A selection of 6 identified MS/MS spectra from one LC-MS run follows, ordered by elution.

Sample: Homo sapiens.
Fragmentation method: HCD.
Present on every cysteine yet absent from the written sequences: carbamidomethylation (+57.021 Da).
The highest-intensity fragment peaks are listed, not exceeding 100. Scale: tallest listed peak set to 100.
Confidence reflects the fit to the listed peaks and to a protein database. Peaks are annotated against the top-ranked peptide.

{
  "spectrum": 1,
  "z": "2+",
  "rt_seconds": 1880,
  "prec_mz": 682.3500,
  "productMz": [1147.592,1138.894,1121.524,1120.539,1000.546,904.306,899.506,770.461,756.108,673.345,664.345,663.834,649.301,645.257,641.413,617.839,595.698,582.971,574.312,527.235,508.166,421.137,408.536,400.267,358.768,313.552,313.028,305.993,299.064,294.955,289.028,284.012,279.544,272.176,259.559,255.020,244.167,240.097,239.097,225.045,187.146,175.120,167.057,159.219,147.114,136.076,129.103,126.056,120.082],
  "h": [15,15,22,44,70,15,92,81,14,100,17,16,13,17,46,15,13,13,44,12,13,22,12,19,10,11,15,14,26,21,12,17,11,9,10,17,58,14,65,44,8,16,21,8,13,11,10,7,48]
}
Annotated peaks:
imm. F 120.082
y1-H2O 129.103
y1 147.114
y2 244.167
y3 400.267
y9^2 574.312
y10^2 617.839
y5 641.413
parent-H2O^2 673.345
y6 770.461
y7 899.506
y8 1000.546
b9 1120.539
Top hit: ESFTEEQLRPK - very high
Calculated monoisotopic mass: 1362.6779 Da | Bonds covered: 9 of 10

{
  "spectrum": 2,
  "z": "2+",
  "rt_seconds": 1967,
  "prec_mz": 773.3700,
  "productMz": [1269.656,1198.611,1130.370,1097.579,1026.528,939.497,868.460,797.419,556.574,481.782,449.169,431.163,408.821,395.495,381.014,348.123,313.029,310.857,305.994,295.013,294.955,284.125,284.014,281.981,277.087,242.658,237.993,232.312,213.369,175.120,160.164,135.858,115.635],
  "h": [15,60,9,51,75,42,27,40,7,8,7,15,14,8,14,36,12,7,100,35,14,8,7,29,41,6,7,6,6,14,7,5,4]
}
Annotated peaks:
y1 175.120
b2 277.087
b3-CH4SO 284.125
b3 348.123
b4-H2O 431.163
b4 449.169
y7 797.419
y8 868.460
y9 939.497
y10 1026.528
y11 1097.579
y12 1198.611
y13 1269.656
Top hit: M(ox)EATASAASTSVTFR - very high
Calculated monoisotopic mass: 1544.7141 Da | Bonds covered: 8 of 14

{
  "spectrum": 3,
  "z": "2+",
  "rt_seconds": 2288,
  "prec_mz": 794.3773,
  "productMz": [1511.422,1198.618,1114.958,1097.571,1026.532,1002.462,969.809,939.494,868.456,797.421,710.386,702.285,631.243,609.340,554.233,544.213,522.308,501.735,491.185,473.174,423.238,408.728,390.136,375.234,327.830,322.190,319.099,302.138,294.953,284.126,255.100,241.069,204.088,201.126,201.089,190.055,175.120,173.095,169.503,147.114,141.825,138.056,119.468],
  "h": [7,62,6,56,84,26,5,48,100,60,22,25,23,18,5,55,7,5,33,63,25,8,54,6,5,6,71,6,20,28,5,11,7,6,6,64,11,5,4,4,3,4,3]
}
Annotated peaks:
AT internal 173.095
y1 175.120
b1 190.055
EA internal 201.089
VT internal 201.126
b2-CH4SO 255.100
EAT-H2O internal 284.126
EAT internal 302.138
b2 319.099
y2 322.190
b3 390.136
y3 423.238
b4-H2O 473.174
b4 491.185
y4 522.308
b5-H2O 544.213
y5 609.340
b6-H2O 631.243
b7-H2O 702.285
y6 710.386
y7 797.421
y8 868.456
y9 939.494
y10 1026.532
y11 1097.571
y12 1198.618
Top hit: (ac)-M(ox)EATASAASTSVTFR - very high
Calculated monoisotopic mass: 1586.7246 Da | Bonds covered: 14 of 14

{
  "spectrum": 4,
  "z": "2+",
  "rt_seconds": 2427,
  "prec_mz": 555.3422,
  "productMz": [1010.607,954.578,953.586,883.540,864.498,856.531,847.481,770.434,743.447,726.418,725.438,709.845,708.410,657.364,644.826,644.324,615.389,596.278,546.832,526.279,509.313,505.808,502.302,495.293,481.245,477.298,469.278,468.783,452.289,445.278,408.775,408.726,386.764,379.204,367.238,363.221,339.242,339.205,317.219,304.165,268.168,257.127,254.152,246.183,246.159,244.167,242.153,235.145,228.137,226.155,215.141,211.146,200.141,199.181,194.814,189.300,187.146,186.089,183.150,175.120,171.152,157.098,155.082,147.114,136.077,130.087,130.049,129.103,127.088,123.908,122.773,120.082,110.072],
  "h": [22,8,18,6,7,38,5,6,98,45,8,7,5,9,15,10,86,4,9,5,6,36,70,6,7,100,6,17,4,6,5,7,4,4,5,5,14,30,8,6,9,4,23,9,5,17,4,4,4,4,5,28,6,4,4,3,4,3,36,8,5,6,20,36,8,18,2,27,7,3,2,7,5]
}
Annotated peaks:
GP-CO internal 127.088
a2 129.103
y1-NH3 130.087
y1 147.114
GP internal 155.082
b2 157.098
PL-CO internal 183.150
GQ internal 186.089
PL internal 211.146
a3 226.155
LQ internal 242.153
y2 246.183
b3 254.152
GQA internal 257.127
GPL internal 268.168
y3 317.219
PLQ internal 339.205
a4 339.242
b4 367.238
y4 445.278
PLQI internal 452.289
y9-NH3^2 468.783
y9^2 477.298
b5 495.293
y5 502.302
y10^2 505.808
PLQIG internal 509.313
parent-NH3^2 546.832
y6 615.389
y7-NH3 726.418
y7 743.447
b9-NH3 847.481
y8 856.531
b9 864.498
y9 953.586
y10 1010.607
Top hit: VGPLQIGQAVK - very high
Calculated monoisotopic mass: 1108.6604 Da | Bonds covered: 10 of 10

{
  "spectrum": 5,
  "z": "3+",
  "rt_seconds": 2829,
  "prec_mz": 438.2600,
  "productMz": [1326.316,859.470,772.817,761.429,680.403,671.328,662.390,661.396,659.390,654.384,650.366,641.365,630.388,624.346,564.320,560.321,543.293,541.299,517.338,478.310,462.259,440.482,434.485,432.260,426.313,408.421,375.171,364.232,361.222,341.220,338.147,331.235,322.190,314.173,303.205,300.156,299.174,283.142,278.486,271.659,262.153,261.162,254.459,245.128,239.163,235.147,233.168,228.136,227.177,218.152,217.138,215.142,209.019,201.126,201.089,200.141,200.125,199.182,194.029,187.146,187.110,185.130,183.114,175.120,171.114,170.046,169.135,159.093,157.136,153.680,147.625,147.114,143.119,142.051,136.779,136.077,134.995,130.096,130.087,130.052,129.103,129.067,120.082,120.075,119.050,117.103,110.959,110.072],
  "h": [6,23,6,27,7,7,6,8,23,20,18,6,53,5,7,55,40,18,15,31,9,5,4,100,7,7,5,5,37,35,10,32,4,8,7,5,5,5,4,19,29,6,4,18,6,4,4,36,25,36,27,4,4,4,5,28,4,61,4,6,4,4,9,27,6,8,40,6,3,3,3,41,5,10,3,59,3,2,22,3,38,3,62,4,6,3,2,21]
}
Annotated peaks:
y1 175.120
a2 199.182
b2 227.177
y2-NH3 245.128
y2 262.153
y5-H2O^2 271.659
NIA internal 299.174
AEV internal 300.156
IAE internal 314.173
b3 341.220
y3 361.222
y4 432.260
y5-NH3 543.293
y5 560.321
b6 654.384
y6 659.390
y8 859.470
Top hit: LLNIAEVQAVSR - very high
Calculated monoisotopic mass: 1311.7510 Da | Bonds covered: 9 of 11

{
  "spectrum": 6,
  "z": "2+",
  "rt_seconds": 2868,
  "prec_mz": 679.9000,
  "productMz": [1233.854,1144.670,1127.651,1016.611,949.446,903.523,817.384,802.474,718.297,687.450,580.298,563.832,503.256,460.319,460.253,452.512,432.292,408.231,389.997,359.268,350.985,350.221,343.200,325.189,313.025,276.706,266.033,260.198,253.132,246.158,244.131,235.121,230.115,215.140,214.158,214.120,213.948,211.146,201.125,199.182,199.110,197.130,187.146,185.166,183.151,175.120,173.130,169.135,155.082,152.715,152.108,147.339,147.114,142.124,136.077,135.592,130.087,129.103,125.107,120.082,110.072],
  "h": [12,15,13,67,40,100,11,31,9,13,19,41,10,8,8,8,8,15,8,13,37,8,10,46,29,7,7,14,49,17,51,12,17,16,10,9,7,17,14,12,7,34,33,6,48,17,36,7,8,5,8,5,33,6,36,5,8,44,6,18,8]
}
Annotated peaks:
y1-H2O 129.103
y1-NH3 130.087
y1 147.114
TV-CO internal 173.130
a2 187.146
b2-H2O 197.130
TV internal 201.125
b2 215.140
TQ internal 230.115
y2 260.198
b3-H2O 325.189
b3 343.200
y3 359.268
y4 460.319
y10-H2O^2 563.832
y6 687.450
y7 802.474
y8 903.523
y9 1016.611
y10-NH3 1127.651
y10 1144.670
Top hit: LTQLTDNLTVLK - high
Calculated monoisotopic mass: 1357.7817 Da | Bonds covered: 9 of 11